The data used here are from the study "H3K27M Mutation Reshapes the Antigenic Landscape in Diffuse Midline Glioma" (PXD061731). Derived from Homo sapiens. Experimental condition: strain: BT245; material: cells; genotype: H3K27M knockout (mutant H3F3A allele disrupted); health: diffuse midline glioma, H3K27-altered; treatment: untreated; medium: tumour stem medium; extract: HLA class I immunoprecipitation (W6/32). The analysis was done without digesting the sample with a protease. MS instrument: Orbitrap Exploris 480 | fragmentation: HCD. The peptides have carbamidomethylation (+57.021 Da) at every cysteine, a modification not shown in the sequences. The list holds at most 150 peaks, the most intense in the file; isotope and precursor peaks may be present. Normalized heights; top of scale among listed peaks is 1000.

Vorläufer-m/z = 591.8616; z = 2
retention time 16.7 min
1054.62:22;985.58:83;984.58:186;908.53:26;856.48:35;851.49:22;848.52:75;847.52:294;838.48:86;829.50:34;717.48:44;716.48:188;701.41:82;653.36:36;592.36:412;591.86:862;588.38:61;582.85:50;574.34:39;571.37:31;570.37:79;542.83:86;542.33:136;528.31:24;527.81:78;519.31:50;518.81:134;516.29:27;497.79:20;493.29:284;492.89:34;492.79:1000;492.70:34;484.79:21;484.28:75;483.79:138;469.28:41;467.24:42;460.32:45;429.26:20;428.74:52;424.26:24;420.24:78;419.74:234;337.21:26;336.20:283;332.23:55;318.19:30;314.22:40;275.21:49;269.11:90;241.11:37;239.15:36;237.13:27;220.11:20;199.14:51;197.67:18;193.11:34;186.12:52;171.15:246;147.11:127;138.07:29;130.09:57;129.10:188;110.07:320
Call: VVHMKQKGKK
Assignment confidence: 99%
Competing matches: n/a
PTMs: none
Chemical formula: C52H95N17O12S
Calculated monoisotopic mass: 1181.7067 Da
Mass error: +1.7 ppm
Bond coverage: 9 of 9
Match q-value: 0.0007
Precursor neutral mass: 1181.709 Da
Labelled peaks: 147.11 [y1], 275.21 [y2], 332.23 [y3], 460.32 [y4], 588.38 [y5], 716.48 [y6], 847.52 [y7], 424.26 [y7^2+], 984.58 [y8], 492.79 [y8^2+], 542.33 [y9^2+], 199.14 [b2], 336.20 [b3], 467.24 [b4], 851.49 [b7], 518.81 [b9^2+], 129.10 [y1-H2O], 130.09 [y1-NH3], 314.22 [y3-H2O], 484.28 [y8-NH3^2+], 318.19 [b3-H2O], 171.15 [a2], 582.85 [precursor-H2O^2+], 591.86 [precursor^2+], 186.12 [internal KG], 237.13 [internal VH], 241.11 [internal HM-CO], 269.11 [internal HM], 516.29 [internal MKQK], 110.07 [immonium H], 337.21 [b3 isotope], 484.79 [y8-NH3^2+ isotope], 493.29 [y8^2+ isotope], 519.31 [b9^2+ isotope], 542.83 [y9^2+ isotope], 592.36 [precursor^2+ isotope], 717.48 [y6 isotope], 848.52 [y7 isotope], 985.58 [y8 isotope]